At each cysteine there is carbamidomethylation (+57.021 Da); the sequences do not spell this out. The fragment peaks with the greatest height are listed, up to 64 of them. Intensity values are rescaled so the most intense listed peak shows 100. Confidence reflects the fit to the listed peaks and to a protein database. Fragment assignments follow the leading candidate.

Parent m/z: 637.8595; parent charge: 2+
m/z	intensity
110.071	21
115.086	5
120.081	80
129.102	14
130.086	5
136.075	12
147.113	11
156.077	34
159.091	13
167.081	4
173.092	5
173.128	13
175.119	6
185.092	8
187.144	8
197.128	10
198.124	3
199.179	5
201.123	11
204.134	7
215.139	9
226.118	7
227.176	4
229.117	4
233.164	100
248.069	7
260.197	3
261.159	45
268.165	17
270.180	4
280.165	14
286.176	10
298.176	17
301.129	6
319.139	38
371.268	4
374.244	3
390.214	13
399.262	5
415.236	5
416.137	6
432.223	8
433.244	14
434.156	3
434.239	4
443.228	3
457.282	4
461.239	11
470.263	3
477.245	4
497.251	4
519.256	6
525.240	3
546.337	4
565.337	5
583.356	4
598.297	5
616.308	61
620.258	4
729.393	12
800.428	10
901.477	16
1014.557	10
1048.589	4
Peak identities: 156.077: y1; 319.139: y2; 432.223: y3; 519.256: y4; 616.308: y5; 729.393: y6; 800.428: y7; 901.477: y8; 1014.557: y9; 261.159: b2; 374.244: b3; 301.129: y2-H2O; 598.297: y5-H2O; 457.282: b4-H2O; 233.164: a2; 167.081: int PS-H2O; 173.092: int TA; 173.128: int SI-CO; 185.092: int PS; 187.144: int IT-CO; 197.128: int IT-H2O; 199.179: int II-CO; 201.123: int SI; 215.139: int IT; 227.176: int II; 268.165: int ITA-H2O; 280.165: int LPS-H2O; 286.176: int ITA; 298.176: int LPS; 399.262: int IITA; 461.239: int PSIY; 110.071: immonium H; 120.081: immonium F; 136.075: immonium Y
Match: FIITALPSIYH
Confidence: very high
Elemental formula: C63H95N13O15; Precursor mass error: -2.0 ppm; Matched intensity: 78%; Cleavages seen: 9 of 10; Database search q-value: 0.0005; Source protein: Thioredoxin-related transmembrane protein 1 (Tmx1, Q8VBT0); Location: 95-105; Taxon: Mus musculus; Peptide ends: one end was not made by the enzyme; Order not shown by the fragments: F1-I2

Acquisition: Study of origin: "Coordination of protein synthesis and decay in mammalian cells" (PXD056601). Sample organism: Mus musculus. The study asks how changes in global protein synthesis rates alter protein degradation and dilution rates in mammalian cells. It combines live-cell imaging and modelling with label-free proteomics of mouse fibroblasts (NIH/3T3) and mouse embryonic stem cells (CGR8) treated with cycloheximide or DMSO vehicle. Digest: trypsin. Note that the data were acquired on Orbitrap Exploris 480 with HCD fragmentation.